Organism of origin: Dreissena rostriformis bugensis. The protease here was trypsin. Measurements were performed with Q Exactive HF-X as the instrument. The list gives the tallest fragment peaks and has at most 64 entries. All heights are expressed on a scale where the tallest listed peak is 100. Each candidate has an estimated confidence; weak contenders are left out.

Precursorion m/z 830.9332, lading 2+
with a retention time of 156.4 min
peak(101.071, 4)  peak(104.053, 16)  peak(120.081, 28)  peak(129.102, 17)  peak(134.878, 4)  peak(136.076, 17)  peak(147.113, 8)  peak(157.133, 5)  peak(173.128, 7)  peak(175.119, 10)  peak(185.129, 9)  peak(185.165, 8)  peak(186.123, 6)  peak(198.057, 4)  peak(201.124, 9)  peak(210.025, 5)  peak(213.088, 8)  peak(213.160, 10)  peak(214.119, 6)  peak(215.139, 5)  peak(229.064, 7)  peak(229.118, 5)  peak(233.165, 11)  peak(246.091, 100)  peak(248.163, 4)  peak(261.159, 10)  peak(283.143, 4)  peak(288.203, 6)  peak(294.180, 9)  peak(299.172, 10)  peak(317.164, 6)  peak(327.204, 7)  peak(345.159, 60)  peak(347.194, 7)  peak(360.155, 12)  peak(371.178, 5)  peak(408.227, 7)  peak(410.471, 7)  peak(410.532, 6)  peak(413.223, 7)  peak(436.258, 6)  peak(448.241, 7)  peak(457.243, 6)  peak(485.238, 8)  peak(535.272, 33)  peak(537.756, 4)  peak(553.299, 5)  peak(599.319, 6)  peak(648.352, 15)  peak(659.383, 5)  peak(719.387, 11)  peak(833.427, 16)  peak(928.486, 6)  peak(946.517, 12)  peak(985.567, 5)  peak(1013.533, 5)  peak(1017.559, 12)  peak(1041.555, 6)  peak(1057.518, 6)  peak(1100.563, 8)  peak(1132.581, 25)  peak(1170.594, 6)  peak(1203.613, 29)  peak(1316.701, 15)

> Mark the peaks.
147.11 y1, 347.19 y3, 448.24 y4, 535.27 y5, 648.35 y6, 719.39 y7, 833.43 y8, 946.52 y9, 1017.56 y10, 1132.58 y11, 1203.61 y12, 1316.70 y13, 246.09 b2, 345.16 b3, 129.10 y1-H2O, 229.06 b2-NH3, 317.16 a3, 157.13 internal LA-CO, 173.13 internal IS-CO, 185.13 internal LA, 185.17 internal VL-CO, 186.12 internal NV-CO, 201.12 internal IS, 213.16 internal VL, 214.12 internal NV, 299.17 internal ALN, 327.20 internal NVL, 104.05 imm M

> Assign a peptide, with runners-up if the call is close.
MNVLADALNAISTAEK [99%]